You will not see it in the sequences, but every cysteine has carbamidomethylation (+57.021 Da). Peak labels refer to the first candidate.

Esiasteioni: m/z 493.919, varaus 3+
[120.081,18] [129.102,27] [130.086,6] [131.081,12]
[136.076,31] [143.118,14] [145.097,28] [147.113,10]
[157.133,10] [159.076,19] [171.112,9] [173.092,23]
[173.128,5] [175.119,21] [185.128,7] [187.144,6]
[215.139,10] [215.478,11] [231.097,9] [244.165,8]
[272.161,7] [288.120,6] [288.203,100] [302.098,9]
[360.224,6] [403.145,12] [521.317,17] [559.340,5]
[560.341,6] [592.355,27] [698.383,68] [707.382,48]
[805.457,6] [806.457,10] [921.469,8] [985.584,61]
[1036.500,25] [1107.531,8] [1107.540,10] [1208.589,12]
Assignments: y1 +K (147.113) | y4 +AFR (521.317) | y5 +A (592.355) | y6 +N(+0.98) (707.382) | y7 +V (806.457) | y8 +D (921.469) | y9 +D (1036.500) | y10 +A (1107.540) | y11 +T (1208.589) | b2 +TG (159.076) | b3 +I (272.161) | y1-H2O (129.102) | y1-NH3 (130.086) | a2 (131.081) | a3 (244.165) | internal-TAD (288.120) | internal-ADD (302.098) | internal-TADD (403.145) | imm. F (120.081)
Peptide call: TGITADDVN(+0.98)AAFRK (confidence 99%)
Modified residues: deamidation on N9; Formula: C63H102N18O23; Theoretical neutral mass: 1478.7365 Da; Source protein: Glyceraldehyde-3-phosphate dehydrogenase (LOC100829538, A0A0Q3LKL4); Protein positions: 333-346; Taxon: Brachypodium distachyon; Neutral mass: 1478.735 Da; Residues the ladder does not order: T1-G2, A11-R13

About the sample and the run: The sample comes from Brachypodium distachyon. The sample: material: leaf; health: healthy; extract: co-immunoprecipitation eluate, in-gel trypsin digest. The proteins underwent trypsin digestion. Measurements were performed with Q Exactive HF as the instrument. Fragment peaks have been charge-reduced to 1+ wherever their charge could be determined.